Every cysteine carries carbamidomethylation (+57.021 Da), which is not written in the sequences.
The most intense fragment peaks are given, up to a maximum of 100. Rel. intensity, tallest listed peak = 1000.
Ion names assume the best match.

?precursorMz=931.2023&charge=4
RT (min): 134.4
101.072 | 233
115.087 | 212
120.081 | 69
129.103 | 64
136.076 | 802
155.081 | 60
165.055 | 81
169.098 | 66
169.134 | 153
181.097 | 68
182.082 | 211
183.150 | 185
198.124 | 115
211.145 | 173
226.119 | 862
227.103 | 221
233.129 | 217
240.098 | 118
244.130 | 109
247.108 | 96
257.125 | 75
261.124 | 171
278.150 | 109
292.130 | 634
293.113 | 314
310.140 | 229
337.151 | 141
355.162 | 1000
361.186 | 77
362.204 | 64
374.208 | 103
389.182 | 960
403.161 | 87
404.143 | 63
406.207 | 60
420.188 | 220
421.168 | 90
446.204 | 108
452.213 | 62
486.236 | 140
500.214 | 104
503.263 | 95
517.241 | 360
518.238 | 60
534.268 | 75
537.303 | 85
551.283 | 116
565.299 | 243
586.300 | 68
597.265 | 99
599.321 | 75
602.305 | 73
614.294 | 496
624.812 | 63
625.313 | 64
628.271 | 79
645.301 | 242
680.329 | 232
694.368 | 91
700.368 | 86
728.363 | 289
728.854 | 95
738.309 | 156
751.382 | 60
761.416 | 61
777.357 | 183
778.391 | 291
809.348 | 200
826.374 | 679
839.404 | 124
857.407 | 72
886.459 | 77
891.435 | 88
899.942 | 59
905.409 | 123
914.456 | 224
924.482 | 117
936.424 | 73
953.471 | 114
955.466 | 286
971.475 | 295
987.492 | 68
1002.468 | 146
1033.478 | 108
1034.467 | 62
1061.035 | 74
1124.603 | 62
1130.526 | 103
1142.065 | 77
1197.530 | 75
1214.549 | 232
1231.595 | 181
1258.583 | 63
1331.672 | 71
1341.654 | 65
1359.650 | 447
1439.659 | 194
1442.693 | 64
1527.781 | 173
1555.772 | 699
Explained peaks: 101.072 immonium Q, 120.081 immonium F, 136.076 immonium Y, 182.082 y1, 292.130 y2-18, 293.113 y2-17, 310.140 y2, 337.151 internal PEQ-18, 355.162 internal PEQ, 374.208 internal PLY, 389.182 internal PYQ, 420.188 y3-18, 421.168 y3-17, 446.204 internal GPYQ, 452.213 internal PEQP, 486.236 internal PYQP, 517.241 internal QPYQ, 551.283 internal PVPEQ, 565.299 internal PEQPL, 599.321 internal PLYPQ, 614.294 internal PQPYQ, 645.301 internal PQYQQ, 680.329 b12^2+, 694.368 b6, 728.363 internal PEQPLY, 728.854 b13^2+, 777.357 internal PYQPQY, 778.391 b14^2+, 809.348 y6-17, 826.374 y6, 886.459 a8, 891.435 b16^2+, 914.456 b8, 953.471 b9-18, 955.466 b17^2+, 971.475 b9, 1142.065 b20^2+, 1197.530 y9-17, 1214.549 y9, 1231.595 b11, 1359.650 b12, 1439.659 y11, 1527.781 a14, 1555.772 b14
Matches:
#1 IGRFGYGYGPYQPVPEQPLYPQPYQPQYQQY (very high)
Mods: none
Calculated monoisotopic mass: 3720.7678 Da
Mass error: +3.3 ppm
Share of listed intensity explained: 66%
Order not shown by the fragments: I1-Y6, G7-Y8, P10-Y11, P15-E16, P18-Y20, P21-Q22, P23-Q25, P26-Q29

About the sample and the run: Material from Homo sapiens was analysed. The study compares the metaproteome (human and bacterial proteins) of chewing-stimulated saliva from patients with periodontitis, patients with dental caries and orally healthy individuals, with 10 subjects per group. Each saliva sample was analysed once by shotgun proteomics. Experimental condition: material: stimulated saliva; extract: LysC and trypsin digest; method: nano-LC C18 reversed phase, Q Exactive HF, top12 DDA HCD. Precursor fragmentation: HCD.